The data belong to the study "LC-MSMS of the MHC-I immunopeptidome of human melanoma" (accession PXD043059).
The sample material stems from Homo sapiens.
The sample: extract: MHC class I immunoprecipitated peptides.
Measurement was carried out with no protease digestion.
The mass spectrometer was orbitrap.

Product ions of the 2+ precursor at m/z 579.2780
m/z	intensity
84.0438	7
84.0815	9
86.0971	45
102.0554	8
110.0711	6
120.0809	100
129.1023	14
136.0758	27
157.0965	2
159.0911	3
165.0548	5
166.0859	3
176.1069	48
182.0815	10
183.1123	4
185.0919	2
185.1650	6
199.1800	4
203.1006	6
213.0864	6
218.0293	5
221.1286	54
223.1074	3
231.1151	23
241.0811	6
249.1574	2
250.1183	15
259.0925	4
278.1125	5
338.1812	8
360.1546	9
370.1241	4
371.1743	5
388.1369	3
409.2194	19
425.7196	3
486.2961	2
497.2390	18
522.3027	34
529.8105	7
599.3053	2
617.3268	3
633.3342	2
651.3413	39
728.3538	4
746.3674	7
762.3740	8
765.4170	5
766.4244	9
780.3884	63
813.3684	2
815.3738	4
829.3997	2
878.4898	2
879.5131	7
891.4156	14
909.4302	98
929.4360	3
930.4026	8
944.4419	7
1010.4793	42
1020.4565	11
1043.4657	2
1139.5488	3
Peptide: FTEEELARY
Match confidence: confident, 99%
PTMs: none; Elemental formula: C52H76N12O18; Mass error: +1.2 ppm; Matched intensity: 70%; Cleavages seen: 8 of 8; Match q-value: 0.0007; Species: Homo sapiens; Measured neutral mass: 1156.541 Da
Marked peaks: 120.08 -> imm F | 909.43 -> y7 | 780.39 -> y6 | 221.13 -> a2 | 86.10 -> imm L/I | 1010.48 -> y8 | 651.34 -> y5 | 522.30 -> y4 | 136.08 -> imm Y | 231.12 -> b2-H2O | 409.22 -> y3 | 891.42 -> y7-H2O | 182.08 -> y1 | 360.15 -> b3-H2O | 102.06 -> imm E | 762.37 -> y6-H2O | 338.18 -> y2 | 84.04 -> imm E-H2O | 241.08 -> int. EE-H2O | 259.09 -> int. EE | 370.12 -> int. EEE-H2O | 388.14 -> int. EEE | 633.33 -> y5-H2O